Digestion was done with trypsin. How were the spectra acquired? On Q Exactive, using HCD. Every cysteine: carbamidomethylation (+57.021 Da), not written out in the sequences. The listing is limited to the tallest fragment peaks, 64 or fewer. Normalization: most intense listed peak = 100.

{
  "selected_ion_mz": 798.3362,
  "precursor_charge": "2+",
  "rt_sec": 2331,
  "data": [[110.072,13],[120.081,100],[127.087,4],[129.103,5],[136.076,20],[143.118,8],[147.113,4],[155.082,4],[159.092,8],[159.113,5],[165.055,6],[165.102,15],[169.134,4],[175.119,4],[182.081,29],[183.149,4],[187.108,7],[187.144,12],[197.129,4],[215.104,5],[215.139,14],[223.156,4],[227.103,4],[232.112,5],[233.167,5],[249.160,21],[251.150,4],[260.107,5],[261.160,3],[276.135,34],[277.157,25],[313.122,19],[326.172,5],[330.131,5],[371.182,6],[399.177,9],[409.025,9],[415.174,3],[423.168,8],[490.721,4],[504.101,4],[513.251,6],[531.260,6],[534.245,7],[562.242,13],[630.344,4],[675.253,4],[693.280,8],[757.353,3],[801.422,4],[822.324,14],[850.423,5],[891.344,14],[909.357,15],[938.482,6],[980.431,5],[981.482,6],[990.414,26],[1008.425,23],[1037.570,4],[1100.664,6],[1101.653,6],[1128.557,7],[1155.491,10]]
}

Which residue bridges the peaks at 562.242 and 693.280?
That is a gap of 131.038, so it matches methionine (M) (residue mass 131.040).

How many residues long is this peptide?
Peptide length = 13 residues.

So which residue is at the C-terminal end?
Y (tyrosine).

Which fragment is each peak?
110.072 (imm. H); 120.081 (imm. F); 136.076 (imm. Y); 159.113 (int SV-CO); 182.081 (y1); 187.108 (int SV); 232.112 (int QM-CO); 260.107 (int QM); 276.135 (int FQ); 313.122 (y2); 371.182 (a4); 399.177 (b4); 415.174 (int GGHY); 423.168 (y3-H2O); 534.245 (a5); 562.242 (b5); 693.280 (b6); 822.324 (b7); 891.344 (b8-H2O); 909.357 (b8); 980.431 (a9); 990.414 (b9-H2O); 1008.425 (b9); 1155.491 (b10)

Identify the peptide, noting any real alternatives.
FGGHYMESVFQMY (confidence 0.99)

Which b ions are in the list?
b4, b5, b6, b7, b8, b9 and b10.

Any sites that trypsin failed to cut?
Missed sites: 0.

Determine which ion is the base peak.
The peak at m/z 120.081 is assigned to imm. F, which represents the immonium ion of phenylalanine.

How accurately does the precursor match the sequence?
m/z (calc) = 798.3365; error = -0.4 ppm.